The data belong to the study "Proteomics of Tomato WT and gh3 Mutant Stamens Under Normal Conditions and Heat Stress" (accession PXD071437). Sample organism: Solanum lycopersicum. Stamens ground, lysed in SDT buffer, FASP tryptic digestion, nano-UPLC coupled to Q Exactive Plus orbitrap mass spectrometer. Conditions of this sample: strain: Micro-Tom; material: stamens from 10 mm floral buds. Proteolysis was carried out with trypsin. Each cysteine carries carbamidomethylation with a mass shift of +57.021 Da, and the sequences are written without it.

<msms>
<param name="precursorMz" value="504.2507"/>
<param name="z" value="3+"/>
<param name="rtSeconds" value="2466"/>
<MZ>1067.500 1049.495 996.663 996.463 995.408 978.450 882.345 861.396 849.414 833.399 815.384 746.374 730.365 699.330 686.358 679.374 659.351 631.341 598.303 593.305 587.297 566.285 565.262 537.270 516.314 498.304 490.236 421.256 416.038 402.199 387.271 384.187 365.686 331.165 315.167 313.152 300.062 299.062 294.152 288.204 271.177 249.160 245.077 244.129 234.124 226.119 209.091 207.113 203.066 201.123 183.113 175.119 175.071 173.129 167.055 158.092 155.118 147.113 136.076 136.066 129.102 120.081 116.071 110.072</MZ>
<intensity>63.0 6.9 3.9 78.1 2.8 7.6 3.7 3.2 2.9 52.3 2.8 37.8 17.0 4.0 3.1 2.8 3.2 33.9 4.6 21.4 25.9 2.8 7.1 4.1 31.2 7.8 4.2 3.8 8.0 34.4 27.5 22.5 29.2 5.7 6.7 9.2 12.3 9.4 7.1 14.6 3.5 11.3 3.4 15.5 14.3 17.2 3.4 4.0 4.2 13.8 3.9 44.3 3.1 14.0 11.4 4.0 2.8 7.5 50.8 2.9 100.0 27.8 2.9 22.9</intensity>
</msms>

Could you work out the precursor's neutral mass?
By the relation M = (m/z − 1.00728) × 3, M is 1509.730 Da.

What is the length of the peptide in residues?
13 residues long.

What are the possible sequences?
ISDKAYSDDEVIR (0.99)

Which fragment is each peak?
y8 at 996.463, y9 at 1067.500, y7 at 833.399, imm Y at 136.076, y1 at 175.119, y6 at 746.374, internal SDKA at 402.199, y5 at 631.341, y4 at 516.314, y3 at 387.271, internal DK at 244.129, y2 at 288.204, a2 at 173.129, b2 at 201.123, y4-H2O at 498.304, y8-H2O at 978.450, y9-H2O at 1049.495, internal DKA at 315.167, b6-NH3++ at 331.165, y10++ at 598.303, internal SD at 203.066, y1-NH3 at 158.092, y12++ at 699.330, b2-H2O at 183.113, y2-NH3 at 271.177, internal DE at 245.077, internal SD-CO at 175.071, y7-H2O at 815.384

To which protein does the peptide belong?
Annexin (AN34, O81536), residues 179 to 191 (shared; other genes: 1).

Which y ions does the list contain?
y1, y2, y3, y4, y5, y6, y7, y8, y9, y10 and y12.